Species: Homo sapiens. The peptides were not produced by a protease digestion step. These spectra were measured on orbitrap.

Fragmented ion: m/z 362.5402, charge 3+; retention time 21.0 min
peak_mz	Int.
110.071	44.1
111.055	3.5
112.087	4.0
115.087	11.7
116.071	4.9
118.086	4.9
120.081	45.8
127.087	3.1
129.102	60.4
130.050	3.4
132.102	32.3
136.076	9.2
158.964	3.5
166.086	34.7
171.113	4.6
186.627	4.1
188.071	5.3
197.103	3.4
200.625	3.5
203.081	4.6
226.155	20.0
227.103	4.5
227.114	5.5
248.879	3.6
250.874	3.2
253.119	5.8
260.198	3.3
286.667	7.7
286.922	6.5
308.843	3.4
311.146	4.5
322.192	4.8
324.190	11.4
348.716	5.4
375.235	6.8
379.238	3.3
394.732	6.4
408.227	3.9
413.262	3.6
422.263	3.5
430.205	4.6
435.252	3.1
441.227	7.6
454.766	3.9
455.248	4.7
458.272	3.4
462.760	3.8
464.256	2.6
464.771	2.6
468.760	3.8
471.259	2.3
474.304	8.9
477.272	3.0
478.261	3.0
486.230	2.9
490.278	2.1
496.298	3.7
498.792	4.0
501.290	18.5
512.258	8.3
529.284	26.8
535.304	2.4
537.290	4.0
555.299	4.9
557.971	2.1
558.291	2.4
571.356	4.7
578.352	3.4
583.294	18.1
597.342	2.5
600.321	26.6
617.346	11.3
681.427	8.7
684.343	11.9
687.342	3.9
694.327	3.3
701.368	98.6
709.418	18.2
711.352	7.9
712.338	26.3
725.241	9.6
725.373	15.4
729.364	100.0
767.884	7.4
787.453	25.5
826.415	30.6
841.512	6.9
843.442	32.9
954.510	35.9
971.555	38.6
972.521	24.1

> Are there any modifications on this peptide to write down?
Negative.

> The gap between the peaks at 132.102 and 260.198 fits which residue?
The gap equals 128.096 and corresponds to lysine (K), which has a residue mass of 128.095.

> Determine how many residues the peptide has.
Peptide length = 9 residues.

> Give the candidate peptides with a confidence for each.
SRREAEPKL
ID confidence: 99%

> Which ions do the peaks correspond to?
imm R-NH3 = 112.09, y1 = 132.10, b3++ = 200.63, b2-NH3 = 227.11, y2 = 260.20, internal REAE = 486.23, a4 = 501.29, b4-NH3 = 512.26, b4 = 529.28, b5-NH3 = 583.29, b5 = 600.32, a6 = 701.37, b6-H2O = 711.35, b6-NH3 = 712.34, b6 = 729.36, b7 = 826.42, b8 = 954.51

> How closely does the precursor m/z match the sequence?
Calculated m/z: 362.5402; error: -0.1 ppm.